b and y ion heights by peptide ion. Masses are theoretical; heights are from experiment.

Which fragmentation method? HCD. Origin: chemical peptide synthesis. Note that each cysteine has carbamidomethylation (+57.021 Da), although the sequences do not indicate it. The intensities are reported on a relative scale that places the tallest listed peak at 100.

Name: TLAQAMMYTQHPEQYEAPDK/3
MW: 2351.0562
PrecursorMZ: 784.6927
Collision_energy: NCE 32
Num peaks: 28
147.113 13 y1
215.139 100 b2
262.140 12 y2
286.176 33 b3
359.193 43 y3
430.230 37 y4
538.748 1 y9++
559.272 1 y5
607.278 7 y10++
616.312 10 b6
671.307 5 y11++
687.321 3 b12++
721.831 17 y12++
722.336 6 y6
803.363 4 y13++
850.394 2 y7
868.883 12 y14++
910.416 3 b8
934.403 9 y15++
961.924 5 b16++
969.922 25 y16++
979.437 1 y8
1069.469 8 y18++
1076.490 36 y9
1103.483 1 b19++
1213.548 12 y10
1442.655 6 y12
1993.878 1 b17

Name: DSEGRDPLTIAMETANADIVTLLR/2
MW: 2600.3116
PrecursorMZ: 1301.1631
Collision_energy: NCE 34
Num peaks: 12
175.119 66 y1
203.066 8 b2
288.203 14 y2
545.231 36 b5
660.258 100 b6
714.487 92 y6
1084.527 9 b10
1155.564 12 b11
1315.722 10 y12
1517.799 20 y14
1887.839 12 b18
1942.068 21 y18

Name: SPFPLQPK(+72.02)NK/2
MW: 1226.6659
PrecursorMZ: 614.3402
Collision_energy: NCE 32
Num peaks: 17
147.113 20 y1
185.092 99 b2
261.156 9 y2
332.160 25 b3
343.695 2 y5++
429.213 14 b4
448.764 41 y7++
522.298 9 y8++
541.287 3 b9++
542.297 3 b5
558.325 83 y4
670.356 6 b6
686.383 12 y5
799.467 13 y6
896.520 100 y7
1043.588 12 y8
1081.568 2 b9

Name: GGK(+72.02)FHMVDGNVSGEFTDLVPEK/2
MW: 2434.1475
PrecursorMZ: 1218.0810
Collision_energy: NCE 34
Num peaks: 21
147.113 16 y1
276.155 15 y2
315.166 13 b3
373.208 100 y3
462.235 3 b4
472.277 8 y4
585.361 3 y5
599.294 17 b5
730.334 23 b6
829.403 14 b7
944.429 11 b8
1001.451 2 b9
1115.494 9 b10
1214.562 12 b11
1221.600 3 y11
1301.594 4 b12
1358.616 3 b13
1487.658 6 b14
1606.760 3 y15
1705.828 2 y16
1850.801 2 b17

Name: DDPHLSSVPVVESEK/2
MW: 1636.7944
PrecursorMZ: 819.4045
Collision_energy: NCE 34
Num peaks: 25
147.113 31 y1
231.061 5 b2
276.155 23 y2
328.114 8 b3
363.187 32 y3
465.173 57 b4
474.725 3 b9++
492.230 31 y4
578.257 21 b5
591.298 27 y5
638.314 5 b12++
655.851 32 y12++
665.289 10 b6
704.378 51 y13++
752.321 5 b7
787.420 100 y7
851.389 13 b8
886.488 8 y8
973.520 22 y9
1047.510 13 b10
1060.552 95 y10
1146.579 4 b11
1173.636 78 y11
1275.622 4 b12
1310.695 9 y12

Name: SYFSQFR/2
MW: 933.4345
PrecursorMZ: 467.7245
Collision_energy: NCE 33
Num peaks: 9
175.119 13 y1
251.103 12 b2
322.187 5 y2
342.677 1 y5++
398.171 1 b3
450.246 8 y3
537.278 47 y4
684.346 100 y5
847.410 3 y6

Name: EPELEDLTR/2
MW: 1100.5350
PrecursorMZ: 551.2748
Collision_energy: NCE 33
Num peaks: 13
175.119 15 y1
227.103 6 b2
276.167 20 y2
356.145 1 b3
373.706 1 y6++
389.251 35 y3
469.229 1 b4
486.753 9 y8++
504.278 70 y4
633.320 100 y5
746.404 49 y6
875.447 31 y7
972.500 2 y8

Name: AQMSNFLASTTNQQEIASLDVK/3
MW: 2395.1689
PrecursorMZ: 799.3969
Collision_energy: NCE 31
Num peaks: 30
147.113 90 y1
200.103 100 b2
246.181 39 y2
331.143 30 b3
361.208 36 y3
373.226 10 y7++
418.175 5 b4
474.292 15 y4
501.777 4 y9++
561.324 51 y5
622.828 3 y11++
632.361 75 y6
673.352 10 y12++
679.287 17 b6
723.875 3 y13++
745.445 38 y7
767.391 4 y14++
792.371 17 b7
859.452 8 y16++
863.408 14 b8
874.488 34 y8
1002.547 23 y9
1033.524 6 y19++
1099.044 1 y20++
1130.605 12 y10
1244.648 8 y11
1345.696 7 y12
1446.743 2 y13
1533.776 5 y14
1717.897 3 y16

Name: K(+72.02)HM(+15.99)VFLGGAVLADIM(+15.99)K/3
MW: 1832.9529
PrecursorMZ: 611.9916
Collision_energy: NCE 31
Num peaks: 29
147.113 95 y1
292.647 1 b4++
294.148 33 y2
297.152 1 y5++
338.182 14 b2
353.694 4 y6++
407.232 14 y3
451.234 2 b7++
467.257 1 y9++
479.744 35 b8++
485.218 32 b3
515.263 14 b9++
522.259 41 y4
564.797 10 b10++
584.286 43 b4
593.296 51 y5
706.380 100 y6
731.354 41 b5
748.896 4 y14++
805.449 29 y7
844.431 8 b15++
844.439 8 b6
901.460 6 b7
933.507 9 y9
958.482 20 b8
990.529 9 y10
1029.519 70 b9
1103.613 1 y11
1128.587 2 b10

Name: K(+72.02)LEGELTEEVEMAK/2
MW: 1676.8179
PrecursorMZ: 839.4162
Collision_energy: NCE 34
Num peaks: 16
147.113 21 y1
218.150 25 y2
314.207 63 b2
349.190 30 y3
443.250 75 b3
478.233 47 y4
577.301 29 y5
629.314 11 b5
706.344 26 y6
835.387 23 y7
936.434 62 y8
1049.518 51 y9
1178.561 16 y10
1235.582 77 y11
1364.625 100 y12
1477.709 23 y13

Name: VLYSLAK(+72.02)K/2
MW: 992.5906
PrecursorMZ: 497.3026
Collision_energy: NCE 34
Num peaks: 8
147.113 41 y1
213.160 38 b2
347.229 43 y2
418.266 29 y3
531.350 25 y4
618.382 54 y5
781.445 100 y6
894.529 16 y7

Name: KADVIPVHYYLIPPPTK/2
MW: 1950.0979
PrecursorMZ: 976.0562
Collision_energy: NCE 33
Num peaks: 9
147.113 16 y1
315.166 17 b3
345.213 21 y3
442.266 54 y4
527.319 6 b5
539.319 100 y5
652.403 5 y6
712.900 7 y12++
1424.794 14 y12

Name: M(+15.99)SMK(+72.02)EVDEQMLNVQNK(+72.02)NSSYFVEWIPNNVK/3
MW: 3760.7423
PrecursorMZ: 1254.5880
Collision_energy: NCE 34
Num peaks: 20
147.113 5 y1
235.075 9 b2
246.181 2 y2
360.224 8 y3
366.115 7 b3
474.267 3 y4
566.231 5 b4
571.320 100 y5
684.404 12 y6
695.274 7 b5
794.342 5 b6
870.483 7 y7
909.369 3 b7
999.526 8 y8
1038.412 3 b8
1098.594 4 y9
1166.470 4 b9
1245.663 5 y10
1297.511 3 b10
1298.647 3 y21++